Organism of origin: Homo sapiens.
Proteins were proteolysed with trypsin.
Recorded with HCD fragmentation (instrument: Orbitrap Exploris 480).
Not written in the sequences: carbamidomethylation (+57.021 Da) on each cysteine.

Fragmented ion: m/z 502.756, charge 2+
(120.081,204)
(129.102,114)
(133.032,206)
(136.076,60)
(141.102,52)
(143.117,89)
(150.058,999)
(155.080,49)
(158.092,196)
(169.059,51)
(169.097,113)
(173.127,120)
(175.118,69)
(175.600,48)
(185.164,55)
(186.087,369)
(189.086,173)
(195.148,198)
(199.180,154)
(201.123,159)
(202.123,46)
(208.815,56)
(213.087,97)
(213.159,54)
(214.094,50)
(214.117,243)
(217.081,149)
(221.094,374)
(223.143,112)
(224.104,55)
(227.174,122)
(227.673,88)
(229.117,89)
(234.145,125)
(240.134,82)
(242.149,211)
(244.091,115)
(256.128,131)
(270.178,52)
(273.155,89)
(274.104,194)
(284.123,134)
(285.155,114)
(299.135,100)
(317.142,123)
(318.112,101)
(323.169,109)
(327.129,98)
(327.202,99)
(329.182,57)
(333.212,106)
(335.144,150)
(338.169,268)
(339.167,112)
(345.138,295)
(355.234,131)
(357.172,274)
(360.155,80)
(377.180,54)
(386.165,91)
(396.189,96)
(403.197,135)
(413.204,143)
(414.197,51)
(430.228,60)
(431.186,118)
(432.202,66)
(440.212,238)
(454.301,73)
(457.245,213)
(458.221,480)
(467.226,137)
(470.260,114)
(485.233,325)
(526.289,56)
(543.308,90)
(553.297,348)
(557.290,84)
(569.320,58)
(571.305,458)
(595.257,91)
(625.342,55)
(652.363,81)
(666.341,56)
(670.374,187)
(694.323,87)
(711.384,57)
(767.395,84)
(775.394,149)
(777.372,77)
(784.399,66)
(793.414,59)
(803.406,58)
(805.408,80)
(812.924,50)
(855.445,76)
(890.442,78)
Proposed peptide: TDGALLVNAM
Confidence in the match: near certain, 99%
Calculated monoisotopic mass: 1003.5008 Da | Intensity explained: 42% | Bonds covered: 8 of 9 | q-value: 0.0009 | Precursor neutral mass: 1003.497 Da | Cleavage: one end was not made by the enzyme
Fragment assignments: 150.058 y1 | 189.086 a2 | 217.081 b2 | 221.094 y2 | 242.149 int GAL | 244.091 int DGA | 274.104 b3 | 285.155 int VNA | 317.142 a4 | 318.112 y3-NH3 | 327.129 b4-H2O | 327.202 int LVN | 345.138 b4 | 355.234 int GALL | 357.172 int DGAL | 430.228 a5 | 440.212 b5-H2O | 458.221 b5 | 543.308 a6 | 553.297 b6-H2O | 571.305 b6 | 652.363 b7-H2O | 670.374 b7 | 767.395 b8-NH3 | 855.445 b9